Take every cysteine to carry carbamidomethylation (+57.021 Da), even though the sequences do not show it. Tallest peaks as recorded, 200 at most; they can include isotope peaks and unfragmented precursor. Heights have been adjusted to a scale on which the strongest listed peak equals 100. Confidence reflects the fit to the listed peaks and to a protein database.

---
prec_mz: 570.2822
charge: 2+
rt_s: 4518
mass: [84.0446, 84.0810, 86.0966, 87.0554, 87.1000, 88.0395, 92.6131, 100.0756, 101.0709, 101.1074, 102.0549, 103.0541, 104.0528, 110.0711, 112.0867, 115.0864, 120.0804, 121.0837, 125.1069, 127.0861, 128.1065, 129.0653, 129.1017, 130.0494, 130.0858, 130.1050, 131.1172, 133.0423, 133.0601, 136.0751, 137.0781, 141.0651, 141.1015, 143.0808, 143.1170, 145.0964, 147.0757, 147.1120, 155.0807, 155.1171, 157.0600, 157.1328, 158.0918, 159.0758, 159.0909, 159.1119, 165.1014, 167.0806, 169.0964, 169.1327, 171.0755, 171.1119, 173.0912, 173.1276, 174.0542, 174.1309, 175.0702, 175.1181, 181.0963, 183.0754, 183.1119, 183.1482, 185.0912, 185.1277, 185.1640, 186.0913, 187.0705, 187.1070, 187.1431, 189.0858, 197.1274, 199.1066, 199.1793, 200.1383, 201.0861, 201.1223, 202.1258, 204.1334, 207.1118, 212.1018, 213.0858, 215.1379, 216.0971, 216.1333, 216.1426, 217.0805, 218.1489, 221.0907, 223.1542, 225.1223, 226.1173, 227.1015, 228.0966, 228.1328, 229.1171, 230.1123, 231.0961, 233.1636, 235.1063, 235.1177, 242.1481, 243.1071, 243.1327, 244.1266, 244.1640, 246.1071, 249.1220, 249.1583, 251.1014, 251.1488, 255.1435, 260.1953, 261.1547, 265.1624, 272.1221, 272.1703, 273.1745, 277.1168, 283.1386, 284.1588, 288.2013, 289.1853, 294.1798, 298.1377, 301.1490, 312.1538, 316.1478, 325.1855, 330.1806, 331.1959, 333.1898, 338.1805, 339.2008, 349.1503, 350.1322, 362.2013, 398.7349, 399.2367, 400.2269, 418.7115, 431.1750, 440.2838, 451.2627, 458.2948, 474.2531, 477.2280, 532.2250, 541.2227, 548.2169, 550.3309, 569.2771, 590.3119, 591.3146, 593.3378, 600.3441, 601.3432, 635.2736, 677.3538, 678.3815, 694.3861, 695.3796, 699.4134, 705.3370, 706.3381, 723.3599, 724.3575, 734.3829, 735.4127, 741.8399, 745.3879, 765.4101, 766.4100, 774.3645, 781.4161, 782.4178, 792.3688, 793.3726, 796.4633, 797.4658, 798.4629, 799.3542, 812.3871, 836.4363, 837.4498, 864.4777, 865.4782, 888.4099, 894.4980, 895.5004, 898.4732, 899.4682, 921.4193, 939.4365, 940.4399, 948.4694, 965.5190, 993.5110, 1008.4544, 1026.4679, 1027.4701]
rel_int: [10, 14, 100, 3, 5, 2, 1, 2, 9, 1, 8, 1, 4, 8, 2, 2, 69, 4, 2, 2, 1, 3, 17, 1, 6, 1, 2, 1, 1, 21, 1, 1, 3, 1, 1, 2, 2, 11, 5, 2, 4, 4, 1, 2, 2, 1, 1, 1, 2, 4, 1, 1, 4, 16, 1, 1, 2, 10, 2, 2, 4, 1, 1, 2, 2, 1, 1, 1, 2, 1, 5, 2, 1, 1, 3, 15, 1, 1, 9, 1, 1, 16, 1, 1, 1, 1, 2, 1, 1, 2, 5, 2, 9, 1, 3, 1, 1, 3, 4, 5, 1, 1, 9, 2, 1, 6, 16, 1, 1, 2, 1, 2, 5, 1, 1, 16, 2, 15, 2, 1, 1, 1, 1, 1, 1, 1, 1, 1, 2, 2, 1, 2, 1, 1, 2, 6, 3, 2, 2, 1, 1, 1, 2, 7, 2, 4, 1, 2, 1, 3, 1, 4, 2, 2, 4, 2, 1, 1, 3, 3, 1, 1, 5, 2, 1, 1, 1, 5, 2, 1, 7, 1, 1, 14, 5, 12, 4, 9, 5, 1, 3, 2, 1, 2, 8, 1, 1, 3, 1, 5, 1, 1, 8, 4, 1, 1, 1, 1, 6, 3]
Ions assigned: 147.1120 is y1 +K, 261.1547 is y2 +N, 362.2013 is y3 +T, 477.2280 is y4 +D, 590.3119 is y5 +L, 705.3370 is y6 +D, 792.3688 is y7 +S, 939.4365 is y8 +F, 1026.4679 is y9 +S, 201.1223 is b2 +LS, 129.1017 is y1-H2O, 130.0858 is y1-NH3, 244.1266 is y2-NH3, 774.3645 is y7-H2O, 921.4193 is y8-H2O, 1008.4544 is y9-H2O, 183.1119 is b2-H2O, 330.1806 is b3-H2O, 173.1276 is a2, 189.0858 is internal DT-CO, 207.1118 is internal SF-CO, 216.0971 is internal TN, 217.0805 is internal DT, 229.1171 is internal DL, 235.1063 is internal SF, 298.1377 is internal SDL-H2O, 316.1478 is internal SDL, 350.1322 is internal FSD, 431.1750 is internal SDLD, 84.0810 is Imm-K-NH3, 86.0966 is Imm-L/I, 87.0554 is Imm-N, 88.0395 is Imm-D, 101.1074 is Imm-K, 120.0804 is Imm-F, 87.1000 is Imm-L/I 13C, 121.0837 is Imm-F 13C, 130.1050 is y1-H2O 13C, 174.1309 is a2 13C, 202.1258 is b2 13C, 591.3146 is y5 13C, 706.3381 is y6 13C, 793.3726 is y7 13C, 940.4399 is y8 13C, 1027.4701 is y9 13C
Ranked matches:
* LSFSDLDTNK	very strong, 99%
Theoretical neutral mass: 1138.5506 Da
Error: -0.7 ppm
Cleavages seen: 9 of 9
Protein: Tripartite motif containing 35-12 (A0A671XZA1)
Position in protein: 418-427
Organism: Sparus aurata
Neutral mass: 1138.550 Da
Order not fixed by the main ion series: none

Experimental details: Source organism: Sparus aurata. The sample: material: skin mucus; treatment: hypoxia. The digest was prepared with trypsin. Data acquired on Q Exactive.